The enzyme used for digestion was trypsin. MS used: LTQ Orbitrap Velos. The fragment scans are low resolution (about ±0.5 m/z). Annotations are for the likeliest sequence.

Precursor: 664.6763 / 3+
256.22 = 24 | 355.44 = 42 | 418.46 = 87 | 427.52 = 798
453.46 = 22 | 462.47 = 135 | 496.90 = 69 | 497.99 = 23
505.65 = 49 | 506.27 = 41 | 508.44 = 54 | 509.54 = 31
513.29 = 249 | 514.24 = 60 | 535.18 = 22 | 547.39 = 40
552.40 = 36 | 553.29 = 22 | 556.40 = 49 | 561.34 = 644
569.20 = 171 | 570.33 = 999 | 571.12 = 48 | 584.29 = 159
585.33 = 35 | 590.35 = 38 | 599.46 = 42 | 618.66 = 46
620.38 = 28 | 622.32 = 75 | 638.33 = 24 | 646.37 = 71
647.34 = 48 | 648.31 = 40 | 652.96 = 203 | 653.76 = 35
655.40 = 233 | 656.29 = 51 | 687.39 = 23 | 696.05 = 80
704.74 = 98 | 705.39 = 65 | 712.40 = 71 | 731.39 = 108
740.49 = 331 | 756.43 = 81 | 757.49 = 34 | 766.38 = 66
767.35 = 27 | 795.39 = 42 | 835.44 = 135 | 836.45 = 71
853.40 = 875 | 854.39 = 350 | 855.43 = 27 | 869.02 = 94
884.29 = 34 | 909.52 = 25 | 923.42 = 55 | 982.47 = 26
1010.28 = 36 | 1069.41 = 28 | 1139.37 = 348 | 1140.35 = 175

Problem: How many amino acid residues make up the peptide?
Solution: Length: 18 residues.

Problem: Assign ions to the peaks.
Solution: [(256.22, "b_2"), (427.52, "y_8(2+)"), (462.47, "b_8(2+)"), (505.65, "b_9(2+)"), (513.29, "y_4"), (514.24, "y_4 M+1"), (535.18, "y_10(2+)"), (561.34, "b_10-H2O(2+)"), (569.20, "b_5"), (570.33, "b_10(2+)"), (584.29, "y_5"), (585.33, "y_5 M+1"), (599.46, "y_11(2+)"), (655.40, "y_6"), (656.29, "y_6 M+1"), (696.05, "b_13-H2O(2+)"), (704.74, "b_13(2+)"), (712.40, "y_13(2+)"), (731.39, "b_14-H2O(2+)"), (740.49, "b_14(2+)"), (756.43, "y_7"), (757.49, "y_7 M+1"), (795.39, "b_7"), (835.44, "y_8-H2O"), (853.40, "y_8"), (854.39, "y_8 M+1"), (869.02, "y_16(2+)"), (909.52, "b_17(2+)"), (923.42, "b_8"), (982.47, "y_9"), (1139.37, "b_10"), (1140.35, "b_10 M+1")]

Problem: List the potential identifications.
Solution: VRPSEPEQSEPTAAPQLR
Conf.: 99%
Could also be: nothing close

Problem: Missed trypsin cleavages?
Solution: No, none.

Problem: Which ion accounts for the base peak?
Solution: The peak at m/z 570.33 is assigned to b_10(2+), which represents the first 10 residues (VRPSEPEQSE), charge 2+.

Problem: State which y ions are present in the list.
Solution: y4, y5, y6, y7, y8, y9, y10, y11, y13 and y16.

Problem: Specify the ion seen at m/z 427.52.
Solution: The peak at m/z 427.52 comes from y_8(2+), that is, the last 8 residues (PTAAPQLR), charge 2+.